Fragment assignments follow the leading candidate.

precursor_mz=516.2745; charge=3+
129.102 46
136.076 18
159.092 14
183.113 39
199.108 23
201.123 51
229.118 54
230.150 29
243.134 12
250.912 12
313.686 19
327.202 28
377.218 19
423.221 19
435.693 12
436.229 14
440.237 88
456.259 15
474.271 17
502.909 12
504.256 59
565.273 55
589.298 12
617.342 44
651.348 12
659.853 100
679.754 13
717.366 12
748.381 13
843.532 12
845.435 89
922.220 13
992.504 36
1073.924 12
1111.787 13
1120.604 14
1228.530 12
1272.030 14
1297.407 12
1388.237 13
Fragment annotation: 129.102 = y1-H2O | 159.092 = imm W | 199.108 = int. PT | 201.123 = a2 | 229.118 = b2 | 230.150 = int. TK | 327.202 = int. PTK | 377.218 = int. TKF | 423.221 = y7²⁺ | 440.237 = y11³⁺ | 474.271 = int. PTKF | 504.256 = y4 | 617.342 = y5 | 659.853 = y11²⁺ | 717.366 = y12²⁺ | 748.381 = y6 | 845.435 = y7 | 992.504 = y8 | 1120.604 = y9
Possible identities:
1) IDPTKFPMLGNWK (confidence 0.99)
Molecular formula: C73H111N17O18S | Calculated monoisotopic mass: 1545.8014 Da | Mass error: +0.2 ppm | Backbone bonds with an ion: 8 of 12 | Protein: Ubiquitin-conjugating enzyme E2 isoform (UBCX, Q8VZX3) | Protein's organism: Chlamydomonas reinhardtii

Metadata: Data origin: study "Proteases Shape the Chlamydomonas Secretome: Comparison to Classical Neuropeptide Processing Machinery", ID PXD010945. Sampled organism(s): Chlamydomonas reinhardtii. Experimental condition: material: soluble secretome of mating gametes; extract: SDS-PAGE gel slice, tryptic digest. The protein sample was treated with trypsin for digestion. Measurements were performed with Orbitrap Fusion as the instrument.